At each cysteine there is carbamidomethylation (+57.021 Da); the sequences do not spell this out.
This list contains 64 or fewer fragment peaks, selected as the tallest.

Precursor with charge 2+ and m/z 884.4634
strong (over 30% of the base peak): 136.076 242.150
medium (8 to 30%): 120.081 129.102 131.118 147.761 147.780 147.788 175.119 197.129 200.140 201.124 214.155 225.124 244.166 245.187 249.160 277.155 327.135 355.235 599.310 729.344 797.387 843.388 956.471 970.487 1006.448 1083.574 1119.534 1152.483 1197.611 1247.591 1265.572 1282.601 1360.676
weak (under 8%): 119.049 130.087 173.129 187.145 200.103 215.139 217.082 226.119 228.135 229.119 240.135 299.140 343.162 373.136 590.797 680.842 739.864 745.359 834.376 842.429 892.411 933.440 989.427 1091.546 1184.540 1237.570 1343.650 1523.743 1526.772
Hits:
* IQIN(deam)EQKDLNYYII: fairly high, 85%
* IQINEQ(deam)KDLNYYII: very low, 15%
Precursor neutral mass: 1766.912 Da | Residues whose order the peaks leave open: I1-Q2, N4-E5, Q6-D8
Peaks accounted for for the first candidate: {"y2": 245.187, "y12": 1526.772, "b2": 242.150, "b3": 355.235, "b5": 599.310, "b8": 970.487, "b9": 1083.574, "b10": 1197.611, "b11": 1360.676, "b11++": 680.842, "b12": 1523.743, "b2-NH3": 225.124, "b10-NH3++": 590.797, "b11-NH3": 1343.650, "a2": 214.155, "int. LN-CO": 200.140, "int. IN(deam)-CO": 201.124, "int. LN": 228.135, "int. IN(deam)": 229.119, "int. YI-CO": 249.160, "int. YI": 277.155, "int. YY-CO": 299.140, "int. YY": 327.135, "int. DLN": 343.162, "int. N(deam)EQ": 373.136, "imm Y": 136.076}

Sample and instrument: Origin (species): Borreliella burgdorferi. The sample: run type: fraction series; strain: B31-5A4; extract: total proteome, high pH reversed-phase fractionation; fraction: fraction 14.